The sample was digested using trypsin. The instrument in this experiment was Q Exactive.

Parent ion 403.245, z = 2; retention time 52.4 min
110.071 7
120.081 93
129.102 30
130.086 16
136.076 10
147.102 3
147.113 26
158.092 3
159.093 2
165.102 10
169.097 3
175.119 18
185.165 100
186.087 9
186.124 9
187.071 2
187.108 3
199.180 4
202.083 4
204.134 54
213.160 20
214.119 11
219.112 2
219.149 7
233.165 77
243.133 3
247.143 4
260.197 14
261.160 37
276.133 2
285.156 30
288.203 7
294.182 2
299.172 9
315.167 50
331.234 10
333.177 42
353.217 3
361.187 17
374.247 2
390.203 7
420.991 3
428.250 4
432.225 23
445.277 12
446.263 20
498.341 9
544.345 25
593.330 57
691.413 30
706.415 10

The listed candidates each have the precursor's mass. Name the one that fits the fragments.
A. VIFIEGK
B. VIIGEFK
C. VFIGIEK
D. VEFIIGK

It is A, VIFIEGK.

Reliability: 99%
Annotated peaks: imm. F at 120.081 | y1-18 at 129.102 | y1-17 at 130.086 | y1 at 147.113 | a2 at 185.165 | y2-18 at 186.124 | internal EG at 187.071 | y2-17 at 187.108 | y2 at 204.134 | b2 at 213.160 | internal IE at 243.133 | y3-18 at 315.167 | y3 at 333.177 | internal IFI at 374.247 | internal FIE at 390.203 | y4-18 at 428.250 | y4 at 446.263 | y5 at 593.330 | y6 at 706.415
Probable co-eluting peptide: IFVNAIK, charge 2, m/z 402.75; its peaks: y2 at 260.197 | b2 at 261.160 | y3 at 331.234 | y4 at 445.277 | y5 at 544.345 | y6 at 691.413